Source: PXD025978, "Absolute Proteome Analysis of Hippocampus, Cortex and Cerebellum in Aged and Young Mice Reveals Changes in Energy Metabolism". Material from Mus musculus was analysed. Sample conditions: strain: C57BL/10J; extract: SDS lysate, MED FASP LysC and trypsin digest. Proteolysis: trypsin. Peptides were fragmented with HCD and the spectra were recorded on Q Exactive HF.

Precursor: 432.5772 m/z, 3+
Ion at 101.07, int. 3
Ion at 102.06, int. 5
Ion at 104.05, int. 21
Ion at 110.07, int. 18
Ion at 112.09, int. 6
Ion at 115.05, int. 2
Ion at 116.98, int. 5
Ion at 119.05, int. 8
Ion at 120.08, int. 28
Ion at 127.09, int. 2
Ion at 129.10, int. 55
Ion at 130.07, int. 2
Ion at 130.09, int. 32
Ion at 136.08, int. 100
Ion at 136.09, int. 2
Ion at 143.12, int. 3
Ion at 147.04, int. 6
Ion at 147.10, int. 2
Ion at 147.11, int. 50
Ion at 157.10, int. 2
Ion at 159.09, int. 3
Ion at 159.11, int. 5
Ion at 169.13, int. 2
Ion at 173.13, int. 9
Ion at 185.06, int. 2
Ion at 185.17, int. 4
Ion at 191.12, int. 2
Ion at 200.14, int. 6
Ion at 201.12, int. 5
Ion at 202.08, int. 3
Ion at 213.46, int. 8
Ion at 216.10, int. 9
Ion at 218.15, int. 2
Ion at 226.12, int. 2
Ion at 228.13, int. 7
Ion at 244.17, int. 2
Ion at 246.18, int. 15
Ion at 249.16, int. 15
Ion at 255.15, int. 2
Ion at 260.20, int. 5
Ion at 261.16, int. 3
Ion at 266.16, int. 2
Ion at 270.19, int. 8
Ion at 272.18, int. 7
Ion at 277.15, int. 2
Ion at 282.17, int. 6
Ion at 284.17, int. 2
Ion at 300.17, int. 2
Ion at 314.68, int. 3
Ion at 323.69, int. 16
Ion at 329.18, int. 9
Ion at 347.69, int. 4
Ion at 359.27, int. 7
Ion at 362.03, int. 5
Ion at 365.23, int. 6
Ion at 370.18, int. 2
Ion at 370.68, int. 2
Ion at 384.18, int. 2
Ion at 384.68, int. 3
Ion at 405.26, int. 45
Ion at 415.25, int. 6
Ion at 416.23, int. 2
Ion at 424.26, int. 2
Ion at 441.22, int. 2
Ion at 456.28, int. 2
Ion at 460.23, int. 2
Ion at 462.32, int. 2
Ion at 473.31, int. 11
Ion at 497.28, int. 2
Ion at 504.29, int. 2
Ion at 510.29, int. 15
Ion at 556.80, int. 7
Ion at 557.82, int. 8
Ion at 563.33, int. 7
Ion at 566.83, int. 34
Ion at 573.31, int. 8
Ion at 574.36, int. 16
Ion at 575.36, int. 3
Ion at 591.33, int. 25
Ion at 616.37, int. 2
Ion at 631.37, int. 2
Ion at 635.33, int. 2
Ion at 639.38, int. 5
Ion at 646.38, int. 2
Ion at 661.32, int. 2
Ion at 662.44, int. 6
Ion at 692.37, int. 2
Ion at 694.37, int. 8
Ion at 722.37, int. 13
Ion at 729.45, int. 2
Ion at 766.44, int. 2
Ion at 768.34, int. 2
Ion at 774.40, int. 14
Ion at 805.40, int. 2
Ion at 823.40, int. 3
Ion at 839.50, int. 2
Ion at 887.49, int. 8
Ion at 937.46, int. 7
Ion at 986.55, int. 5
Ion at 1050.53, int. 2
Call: YLRASMTNLVK
Assignment confidence: 0.99
Modified residues: none; Chemical formula: C57H98N16O16S; Calculated monoisotopic mass: 1294.7067 Da; Mass error: +2.3 ppm; Explained intensity: 66%; Protein: Exportin-5 (Xpo5, Q924C1); Species: Mus musculus
Fragment ions:
| m/z | ion |
|---|---|
| 136.08 | immonium Y |
| 129.10 | y1-H2O |
| 147.11 | y1 |
| 405.26 | a3 |
| 566.83 | y10 2+ |
| 130.09 | y1-NH3 |
| 591.33 | b5 |
| 104.05 | immonium M |
| 574.36 | y5 |
| 246.18 | y2 |
| 510.29 | y9 2+ |
| 249.16 | a2 |
| 722.37 | b6 |
| 473.31 | y4 |
| 216.10 | int(TN) |
| 329.18 | int(TNL) |
| 694.37 | a6 |
| 573.31 | b5-H2O |
| 557.82 | y10-H2O 2+ |
| 270.19 | int(LR) |
| 937.46 | b8 |
| 563.33 | a5 |
| 359.27 | y3 |
| 228.13 | int(NL) |
| 200.14 | int(NL-CO) |
| 415.25 | b3-H2O |
| 112.09 | immonium R-NH3 |
| 823.40 | b7 |
| 456.28 | y4-NH3 |
| 460.23 | b8-H2O 2+ |
| 504.29 | b4 |
| 805.40 | b7-H2O |
| 277.15 | b2 |
| 416.23 | b3-NH3 |
| 1050.53 | b9 |